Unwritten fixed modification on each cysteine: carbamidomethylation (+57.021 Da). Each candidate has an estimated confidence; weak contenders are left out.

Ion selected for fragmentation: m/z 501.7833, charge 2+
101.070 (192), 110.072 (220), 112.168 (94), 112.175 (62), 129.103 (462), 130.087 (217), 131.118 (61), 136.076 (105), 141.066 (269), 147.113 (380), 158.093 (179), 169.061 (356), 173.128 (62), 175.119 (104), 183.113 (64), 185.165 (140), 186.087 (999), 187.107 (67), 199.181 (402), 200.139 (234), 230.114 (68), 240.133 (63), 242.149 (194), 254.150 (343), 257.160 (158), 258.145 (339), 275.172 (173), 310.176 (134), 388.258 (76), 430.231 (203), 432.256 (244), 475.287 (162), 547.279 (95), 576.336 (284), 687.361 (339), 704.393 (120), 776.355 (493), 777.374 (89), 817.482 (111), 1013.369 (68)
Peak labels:
- y1 +K, 147.11
- y2 +Q, 275.17
- y3 +L, 388.26
- y4 +S, 475.29
- y5 +T, 576.34
- y6 +Q, 704.39
- y7 +I, 817.48
- b2 +AN, 186.09
- y1-18, 129.10
- y1-17, 130.09
- y2-18, 257.16
- y2-17, 258.15
- y6-17, 687.36
- b2-17, 169.06
- a2, 158.09
- QT internal, 230.11
- IQ internal, 242.15
- IQTS internal, 430.23
- Q immonium, 101.07
Best candidate: ANIQTSLQK (99%)
Theoretical neutral mass: 1001.5506 Da
Explained intensity: 59%
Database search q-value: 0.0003
Measured neutral mass: 1001.552 Da

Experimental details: Sample conditions: organism: Treponema pedis; material: cell pellet. The enzyme used for digestion was trypsin. The instrument used was Q Exactive.